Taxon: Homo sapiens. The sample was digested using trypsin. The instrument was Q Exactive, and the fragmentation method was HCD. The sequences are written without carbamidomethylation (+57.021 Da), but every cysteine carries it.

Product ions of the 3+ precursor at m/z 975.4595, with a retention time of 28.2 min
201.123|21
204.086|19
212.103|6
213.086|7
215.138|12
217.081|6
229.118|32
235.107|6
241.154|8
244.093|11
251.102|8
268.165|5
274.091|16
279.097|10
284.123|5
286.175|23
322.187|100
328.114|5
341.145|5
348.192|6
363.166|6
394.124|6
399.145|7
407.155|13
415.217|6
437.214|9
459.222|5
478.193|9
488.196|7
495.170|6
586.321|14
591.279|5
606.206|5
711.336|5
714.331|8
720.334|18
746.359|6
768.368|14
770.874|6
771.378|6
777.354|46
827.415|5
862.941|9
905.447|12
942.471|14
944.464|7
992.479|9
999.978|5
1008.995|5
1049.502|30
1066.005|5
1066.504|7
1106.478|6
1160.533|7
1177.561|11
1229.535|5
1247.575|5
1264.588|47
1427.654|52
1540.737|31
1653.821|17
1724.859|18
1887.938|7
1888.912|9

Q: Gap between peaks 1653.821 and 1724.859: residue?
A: The distance between the peaks is 71.038, which fits the residue mass of alanine (A), 71.037.

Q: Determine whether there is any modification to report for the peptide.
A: No.

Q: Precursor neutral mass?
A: M = (m/z − 1.00728) × 3 = 2923.357 Da.

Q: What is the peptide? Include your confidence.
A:
1) SVVETDYDQYALLYSQGSKGPGEDFR | 0.99

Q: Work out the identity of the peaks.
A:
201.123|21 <int. VE-CO>
204.086|19 <n/a>
212.103|6 <int. GPG>
213.086|7 <n/a>
215.138|12 <n/a>
217.081|6 <int. TD>
229.118|32 <int. VE>
235.107|6 <int. YA>
241.154|8 <n/a>
244.093|11 <int. DQ>
251.102|8 <int. YS>
268.165|5 <b3-H2O>
274.091|16 <n/a>
279.097|10 <int. DY>
284.123|5 <int. PGE>
286.175|23 <b3>
322.187|100 <y2>
328.114|5 <n/a>
341.145|5 <int. GPGE>
348.192|6 <int. YAL>
363.166|6 <int. QYA>
394.124|6 <int. DYD>
399.145|7 <n/a>
407.155|13 <int. YDQ>
415.217|6 <b4>
437.214|9 <y3>
459.222|5 <n/a>
478.193|9 <int. DQYA>
488.196|7 <n/a>
495.170|6 <int. TDYD>
586.321|14 <n/a>
591.279|5 <n/a>
606.206|5 <n/a>
711.336|5 <n/a>
714.331|8 <y13²⁺>
720.334|18 <y6>
746.359|6 <n/a>
768.368|14 <n/a>
770.874|6 <y14²⁺>
771.378|6 <y14²⁺ M+1>
777.354|46 <y7>
827.415|5 <y15²⁺>
862.941|9 <y16²⁺>
905.447|12 <y8>
942.471|14 <n/a>
944.464|7 <y17²⁺>
992.479|9 <y9>
999.978|5 <y18-NH3²⁺>
1008.995|5 <n/a>
1049.502|30 <y10>
1066.005|5 <y19²⁺>
1066.504|7 <y19²⁺ M+1>
1106.478|6 <n/a>
1160.533|7 <y11-NH3>
1177.561|11 <y11>
1229.535|5 <n/a>
1247.575|5 <y12-NH3>
1264.588|47 <y12>
1427.654|52 <y13>
1540.737|31 <y14>
1653.821|17 <y15>
1724.859|18 <y16>
1887.938|7 <y17>
1888.912|9 <n/a>

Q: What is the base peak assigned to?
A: The ion observed at m/z 322.187 is y2. It represents the last 2 residues (FR), charge 1+.

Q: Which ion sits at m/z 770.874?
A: Identity of m/z 770.874: y14²⁺ - the last 14 residues (LYSQGSKGPGEDFR), charge 2+.

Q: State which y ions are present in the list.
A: y2, y3, y6, y7, y8, y9, y10, y11, y12, y13, y14, y15, y16, y17 and y19.